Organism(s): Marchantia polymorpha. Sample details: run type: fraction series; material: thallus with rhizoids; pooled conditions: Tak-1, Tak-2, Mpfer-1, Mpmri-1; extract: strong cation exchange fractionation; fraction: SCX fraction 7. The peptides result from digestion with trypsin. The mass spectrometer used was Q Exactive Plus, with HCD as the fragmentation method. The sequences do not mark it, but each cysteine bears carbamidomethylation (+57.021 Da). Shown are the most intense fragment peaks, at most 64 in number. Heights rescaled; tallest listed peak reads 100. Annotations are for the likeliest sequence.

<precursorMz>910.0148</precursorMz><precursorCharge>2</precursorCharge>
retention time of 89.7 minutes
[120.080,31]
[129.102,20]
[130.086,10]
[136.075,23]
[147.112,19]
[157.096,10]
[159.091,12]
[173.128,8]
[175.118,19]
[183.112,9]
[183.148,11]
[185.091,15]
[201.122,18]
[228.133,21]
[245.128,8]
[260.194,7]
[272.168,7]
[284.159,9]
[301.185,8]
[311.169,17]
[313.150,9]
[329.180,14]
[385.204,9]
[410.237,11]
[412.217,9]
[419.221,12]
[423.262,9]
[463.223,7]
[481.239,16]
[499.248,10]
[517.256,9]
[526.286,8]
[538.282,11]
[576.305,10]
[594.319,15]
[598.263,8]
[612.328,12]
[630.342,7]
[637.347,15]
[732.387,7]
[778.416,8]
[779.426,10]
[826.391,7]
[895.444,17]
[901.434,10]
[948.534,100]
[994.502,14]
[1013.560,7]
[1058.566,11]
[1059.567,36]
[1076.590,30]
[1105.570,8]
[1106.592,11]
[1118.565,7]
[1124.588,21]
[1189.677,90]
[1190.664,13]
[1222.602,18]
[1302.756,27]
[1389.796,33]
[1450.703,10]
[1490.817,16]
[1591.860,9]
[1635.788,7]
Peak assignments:
y1 +K 147.11
y2 +L 260.19
y3 +Y 423.26
y4 +D 538.28
y5 +V 637.35
y8 +PTI 948.53
y9 +Q 1076.59
y10 +I 1189.68
y11 +I 1302.76
y12 +S 1389.80
b3 +GAV 228.13
b4 +T 329.18
b6 +TS 517.26
b7 +I 630.34
y1-H2O 129.10
y1-NH3 130.09
y9-NH3 1059.57
b4-H2O 311.17
b5-H2O 412.22
b6-H2O 499.25
b7-H2O 612.33
a4 301.19
internal VT-CO 173.13
internal VT-H2O 183.11
internal VT 201.12
internal PTIVD 526.29
Y immonium 136.08
Putative peptide: GAVTTSIIQPTIVDYLK
Reliability: 99%
Modifications: none
Calculated mass: 1818.0139 Da
Matched intensity: 57%
Backbone bonds with an ion: 12 of 16
Measured neutral mass: 1818.015 Da
Order taken from the database: G1-V3, P10-I12
Probable second peptide in the scan: SPGQDIEVVYEAISQGK [z=2] - b2 185.09, y4 419.22, y7 732.39, b8 826.39, y8 895.44